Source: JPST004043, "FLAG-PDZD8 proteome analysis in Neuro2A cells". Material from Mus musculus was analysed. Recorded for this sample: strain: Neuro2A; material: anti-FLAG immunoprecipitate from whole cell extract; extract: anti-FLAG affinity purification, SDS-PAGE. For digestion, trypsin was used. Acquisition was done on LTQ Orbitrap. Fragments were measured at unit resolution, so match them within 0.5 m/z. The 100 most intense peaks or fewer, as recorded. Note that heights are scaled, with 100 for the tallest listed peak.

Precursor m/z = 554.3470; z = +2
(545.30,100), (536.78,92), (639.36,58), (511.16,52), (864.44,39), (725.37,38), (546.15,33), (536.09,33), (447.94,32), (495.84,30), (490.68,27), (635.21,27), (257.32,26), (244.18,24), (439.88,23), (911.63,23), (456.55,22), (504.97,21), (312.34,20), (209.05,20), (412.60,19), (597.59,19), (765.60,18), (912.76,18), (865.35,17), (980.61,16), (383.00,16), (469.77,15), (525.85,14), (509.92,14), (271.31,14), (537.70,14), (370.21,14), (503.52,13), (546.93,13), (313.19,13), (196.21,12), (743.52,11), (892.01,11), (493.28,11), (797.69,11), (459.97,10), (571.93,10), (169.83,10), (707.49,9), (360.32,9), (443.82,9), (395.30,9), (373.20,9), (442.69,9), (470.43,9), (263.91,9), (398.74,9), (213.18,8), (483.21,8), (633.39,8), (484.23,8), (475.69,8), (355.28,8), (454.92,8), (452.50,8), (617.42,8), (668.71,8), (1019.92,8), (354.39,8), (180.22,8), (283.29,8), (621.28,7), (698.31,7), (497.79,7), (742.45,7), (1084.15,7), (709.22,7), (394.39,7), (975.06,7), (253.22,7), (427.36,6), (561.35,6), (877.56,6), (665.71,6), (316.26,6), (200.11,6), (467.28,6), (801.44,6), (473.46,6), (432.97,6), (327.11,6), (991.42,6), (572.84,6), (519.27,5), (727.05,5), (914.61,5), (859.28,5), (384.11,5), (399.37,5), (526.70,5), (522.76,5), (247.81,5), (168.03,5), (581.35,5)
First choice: VPDAKKPKPK
Probability: 0.99
Next best: none close
PTMs: none; Chemical formula: C51H90N14O13; Calculated mass: 1106.6812 Da; Intensity explained: 33%; Bonds covered: 7 of 9; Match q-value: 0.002; Species: Mus musculus; Measured neutral mass: 1106.679 Da; Order not fixed by the main ion series: P7-K8, P9-K10
Interpreted peaks:
ion	m/z
parent-H2O++	545.30
b6+	639.36
b5+	511.16
b8+	864.44
y6+	725.37
y2+	244.18
y8+	911.63
y8++	456.55
y9++	504.97
b3+	312.34
y5+	597.59
b8+ M+1	865.35
b4+	383.00
b5-H2O+	493.28
y7++	398.74
a4+ or y3-NH3+	355.28
b6-H2O+	621.28
b4+ M+1	384.11